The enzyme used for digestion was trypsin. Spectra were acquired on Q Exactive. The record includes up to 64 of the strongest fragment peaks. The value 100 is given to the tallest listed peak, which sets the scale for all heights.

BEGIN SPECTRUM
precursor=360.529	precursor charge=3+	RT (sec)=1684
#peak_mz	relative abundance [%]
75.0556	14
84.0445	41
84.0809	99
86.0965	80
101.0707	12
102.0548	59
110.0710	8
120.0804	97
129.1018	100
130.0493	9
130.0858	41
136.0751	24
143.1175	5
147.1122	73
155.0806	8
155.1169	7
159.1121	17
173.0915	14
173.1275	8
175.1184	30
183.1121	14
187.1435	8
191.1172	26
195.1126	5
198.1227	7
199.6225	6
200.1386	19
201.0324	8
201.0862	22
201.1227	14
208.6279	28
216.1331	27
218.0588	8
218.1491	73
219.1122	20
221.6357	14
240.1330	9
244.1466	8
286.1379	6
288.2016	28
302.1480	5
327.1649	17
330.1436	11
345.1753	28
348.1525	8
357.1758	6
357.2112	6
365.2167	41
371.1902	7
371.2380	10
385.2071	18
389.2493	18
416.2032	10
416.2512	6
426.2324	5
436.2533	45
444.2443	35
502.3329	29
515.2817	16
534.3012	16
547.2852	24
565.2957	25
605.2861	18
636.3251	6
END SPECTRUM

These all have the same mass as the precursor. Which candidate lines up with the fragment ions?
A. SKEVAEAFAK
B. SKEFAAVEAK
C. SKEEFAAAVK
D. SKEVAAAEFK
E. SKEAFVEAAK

Best fit: A

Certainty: 99%
Peaks accounted for:
- E-H2O immonium, 84.04
- K-NH3 immonium, 84.08
- E immonium, 102.05
- F immonium, 120.08
- y(1)-H2O, 129.10
- y(1)-NH3, 130.09
- y(1), 147.11
- b(3)(2+), 173.09
- y(3)(2+), 183.11
- int AF-CO, 191.12
- b(2)-H2O, 198.12
- y(2)-H2O, 200.14
- int AE, 201.09
- y(2)-NH3, 201.12
- b(2), 216.13
- y(2), 218.15
- int AF, 219.11
- b(3)-H2O, 327.16
- int EAF-H2O, 330.14
- b(3), 345.18
- int EAF, 348.15
- int KEV, 357.21
- y(3), 365.22
- int VAEA, 371.19
- a(4), 416.25
- b(4)-H2O, 426.23
- y(4), 436.25
- b(4), 444.24
- b(5), 515.28
- y(5)-H2O, 547.29
- y(5), 565.30